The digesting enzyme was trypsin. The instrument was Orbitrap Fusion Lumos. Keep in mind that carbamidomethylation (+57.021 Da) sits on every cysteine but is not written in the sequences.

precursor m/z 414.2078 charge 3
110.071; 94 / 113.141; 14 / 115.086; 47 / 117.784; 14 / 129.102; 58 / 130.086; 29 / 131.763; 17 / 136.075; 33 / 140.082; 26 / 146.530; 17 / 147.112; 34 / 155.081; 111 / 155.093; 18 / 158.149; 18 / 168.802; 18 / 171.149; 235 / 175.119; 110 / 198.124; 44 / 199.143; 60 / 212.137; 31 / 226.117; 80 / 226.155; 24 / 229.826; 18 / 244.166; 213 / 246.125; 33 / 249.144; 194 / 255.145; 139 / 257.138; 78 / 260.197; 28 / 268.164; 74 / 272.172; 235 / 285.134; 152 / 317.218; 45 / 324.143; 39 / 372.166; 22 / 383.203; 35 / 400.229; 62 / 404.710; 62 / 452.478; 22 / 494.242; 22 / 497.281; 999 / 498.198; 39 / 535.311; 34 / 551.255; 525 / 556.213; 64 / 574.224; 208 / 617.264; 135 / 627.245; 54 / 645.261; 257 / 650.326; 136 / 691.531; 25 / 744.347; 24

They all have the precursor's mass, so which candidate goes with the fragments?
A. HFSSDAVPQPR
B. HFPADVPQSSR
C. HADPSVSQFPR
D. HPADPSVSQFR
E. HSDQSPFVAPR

HFSSDAVPQPR, labeled A. Match counts for b and y ions: 9 for A, 2 for B, 2 for C, 1 for D and 2 for E.

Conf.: 99%
Fragment annotation: 110.071 immonium H, 175.119 y1, 198.124 PQ-CO internal, 226.117 PQ internal, 249.144 y4 2+, 255.145 y2-NH3, 257.138 a2, 268.164 AVP internal, 272.172 y2, 285.134 b2, 372.166 b3, 383.203 y3-NH3, 400.229 y3, 497.281 y4, 556.213 b5-H2O, 574.224 b5, 617.264 a6, 627.245 b6-H2O, 645.261 b6